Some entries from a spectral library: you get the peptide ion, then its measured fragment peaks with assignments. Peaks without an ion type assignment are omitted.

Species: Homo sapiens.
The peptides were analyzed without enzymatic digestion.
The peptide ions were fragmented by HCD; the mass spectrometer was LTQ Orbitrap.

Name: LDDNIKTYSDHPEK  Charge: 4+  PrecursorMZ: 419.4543
110.071, int 422 "H immonium"
129.102, int 999 "y1-H2O"
136.075, int 366 "Y immonium"
147.112, int 110 "y1"
258.143, int 72 "y2-H2O"
373.206, int 359 "y3"
510.266, int 91 "y4"
552.768, int 105 "y9^2+"
712.324, int 138 "y6"
875.388, int 104 "y7"
976.435, int 144 "y8"
Confidence: very high, 99%

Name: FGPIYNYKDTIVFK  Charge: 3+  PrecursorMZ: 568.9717
120.081, int 999 "F immonium"
127.086, int 69 "int(GP-CO)"
129.102, int 176 "y1-H2O"
130.086, int 67 "y1-NH3"
136.075, int 85 "Y immonium"
147.112, int 140 "y1"
155.081, int 97 "int(GP)"
177.102, int 133 "a2"
183.149, int 245 "int(PI-CO)"
205.097, int 105 "b2"
211.144, int 93 "int(PI)"
250.118, int 19 "int(YN-CO)"
268.165, int 45 "int(GPI)"
276.170, int 30 "y2-H2O"
277.154, int 21 "y2-NH3"
278.113, int 57 "int(YN)"
292.165, int 18 "int(YK)"
294.180, int 240 "y2"
312.154, int 18 "int(DTI-H2O)"
330.165, int 19 "int(DTI)"
374.206, int 29 "int(PIY)"
391.197, int 15 "int(IYN)"
393.249, int 76 "y3"
429.233, int 21 "int(DTIV)"
441.176, int 16 "int(YNY)"
488.250, int 39 "int(PIYN)"
500.941, int 140 "y12^3+"
506.333, int 22 "y4"
507.286, int 17 "y8^2+"
555.794, int 13 "y9-NH3^2+"
564.307, int 47 "y9^2+"
607.381, int 55 "y5"
637.330, int 15 "y10-NH3^2+"
645.839, int 199 "y10^2+"
651.313, int 27 "int(PIYNY)"
702.382, int 103 "y11^2+"
722.407, int 110 "y6"
750.907, int 75 "y12^2+"
779.418, int 107 "y13^2+"
850.502, int 72 "y7"
1013.566, int 59 "y8"
1110.580, int 27 "y9-NH3"
1127.608, int 66 "y9"
1273.649, int 13 "y10-NH3"
1290.671, int 68 "y10"
1403.755, int 14 "y11"
Confidence: very high, 99%

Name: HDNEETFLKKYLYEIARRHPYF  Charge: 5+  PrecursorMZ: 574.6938
110.071, int 589 "H immonium"
120.080, int 763 "F immonium"
136.075, int 418 "Y immonium"
221.128, int 325 "int(TF-CO)"
230.076, int 52 "int(DN)"
233.128, int 69 "int(PY-CO)"
242.185, int 110 "int(LK)"
249.122, int 187 "int(TF)"
253.092, int 327 "b2"
257.196, int 85 "int(KK)"
261.122, int 81 "int(PY)"
349.124, int 309 "b3-H2O"
350.106, int 54 "b3-NH3"
367.135, int 337 "b3"
426.201, int 97 "y3"
468.182, int 143 "a4"
478.167, int 84 "b4-H2O"
496.177, int 999 "b4"
530.295, int 257 "y8^2+"
533.344, int 52 "int(LKKY)"
571.289, int 83 "parent-NH3^5+"
585.980, int 48 "y13^3+"
586.307, int 67 "y9-NH3^2+"
594.816, int 453 "y9^2+"
608.193, int 56 "b5-NH3"
625.219, int 380 "b5"
628.678, int 179 "y14^3+"
666.374, int 150 "y15^3+"
676.347, int 894 "y10^2+"
708.257, int 198 "b6-H2O"
715.397, int 211 "y16^3+"
726.266, int 147 "b6"
732.889, int 405 "y11^2+"
749.079, int 209 "y17^3+"
749.412, int 356 "y17^3+ M+1"
805.906, int 75 "y12-NH3^2+"
814.421, int 801 "y12^2+"
869.956, int 121 "y13-NH3^2+"
873.335, int 50 "b7"
878.467, int 994 "y13^2+"
934.006, int 69 "y14-NH3^2+"
942.514, int 461 "y14^2+"
999.056, int 215 "y15^2+"
Confidence: very high, 99%

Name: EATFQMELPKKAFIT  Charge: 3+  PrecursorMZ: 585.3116
120.065, int 119 "y1"
120.081, int 999 "F immonium"
173.092, int 279 "a2"
183.076, int 151 "b2-H2O"
201.087, int 97 "b2"
215.138, int 86 "y2-H2O"
233.149, int 86 "y2"
284.123, int 123 "b3-H2O"
354.248, int 63 "int(PKK)"
374.173, int 57 "int(MEL)"
377.181, int 57 "int(TFQ)"
389.148, int 83 "int(QME)"
402.752, int 112 "y7^2+"
572.356, int 166 "int(PKKAF)"
589.336, int 109 "y10^2+"
644.357, int 98 "y11-H2O^2+"
644.858, int 183 "y11-NH3^2+"
653.365, int 162 "y11^2+"
685.438, int 567 "int(PKKAFI)"
726.901, int 98 "y12^2+"
804.498, int 318 "y7"
917.583, int 74 "y8"
1177.667, int 64 "y10"
Confidence: very high, 99%

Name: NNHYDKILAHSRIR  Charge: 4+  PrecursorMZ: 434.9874
110.071, int 252 "H immonium"
136.075, int 124 "Y immonium"
175.118, int 136 "y1"
326.187, int 128 "y5-NH3^2+"
334.700, int 157 "y5^2+"
348.141, int 60 "b3-H2O"
349.124, int 80 "b3-NH3"
361.705, int 70 "y6-NH3^2+"
366.151, int 68 "b3"
370.219, int 406 "y6^2+"
418.247, int 123 "y7-NH3^2+"
426.761, int 999 "y7^2+"
483.303, int 320 "y8^2+"
503.618, int 75 "y12^3+"
514.309, int 120 "y4-NH3"
531.335, int 45 "y4"
547.351, int 100 "y9^2+"
604.864, int 93 "y10^2+"
627.216, int 63 "b5-NH3"
644.241, int 53 "b5"
651.368, int 65 "y5-NH3"
686.395, int 113 "y11^2+"
722.405, int 68 "y6-NH3"
Confidence: very high, 99%